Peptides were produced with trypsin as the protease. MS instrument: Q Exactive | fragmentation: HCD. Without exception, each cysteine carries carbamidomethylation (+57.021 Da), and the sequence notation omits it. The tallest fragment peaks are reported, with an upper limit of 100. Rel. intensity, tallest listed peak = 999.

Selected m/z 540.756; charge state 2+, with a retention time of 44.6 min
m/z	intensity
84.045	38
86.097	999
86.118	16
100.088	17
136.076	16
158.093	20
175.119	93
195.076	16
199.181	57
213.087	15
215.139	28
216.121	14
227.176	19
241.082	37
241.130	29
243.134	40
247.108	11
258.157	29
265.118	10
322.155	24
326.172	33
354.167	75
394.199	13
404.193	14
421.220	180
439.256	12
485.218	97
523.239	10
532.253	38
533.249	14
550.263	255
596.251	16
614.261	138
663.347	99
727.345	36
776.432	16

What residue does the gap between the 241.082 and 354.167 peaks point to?
That is a gap of 113.085, so it matches leucine or isoleucine (L/I) (residue mass 113.084).

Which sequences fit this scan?
(pyro)-QELLEYM(ox)R
Conf.: 0.99
Alternative assignments: none

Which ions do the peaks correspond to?
175.119: y1; 322.155: y2; 485.218: y3; 614.261: y4; 727.345: y5; 241.082: b2; 354.167: b3; 158.093: y1-NH3; 258.157: y2-CH4SO; 421.220: y3-CH4SO; 550.263: y4-CH4SO; 596.251: y4-H2O; 663.347: y5-CH4SO; 776.432: y6-CH4SO; 84.045: a1; 213.087: a2; 326.172: a3; 199.181: internal LL-CO; 215.139: internal EL-CO; 227.176: internal LL; 243.134: internal EL; 86.097: immonium L/I; 136.076: immonium Y

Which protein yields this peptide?
Calcium-binding and coiled-coil domain-containing protein 1 (CALCOCO1, Q9P1Z2), residues 494 to 501.

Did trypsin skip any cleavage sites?
Zero missed sites.

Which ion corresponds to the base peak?
m/z 86.097 represents immonium L/I, namely the immonium ion of leucine or isoleucine.

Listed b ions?
b2 and b3.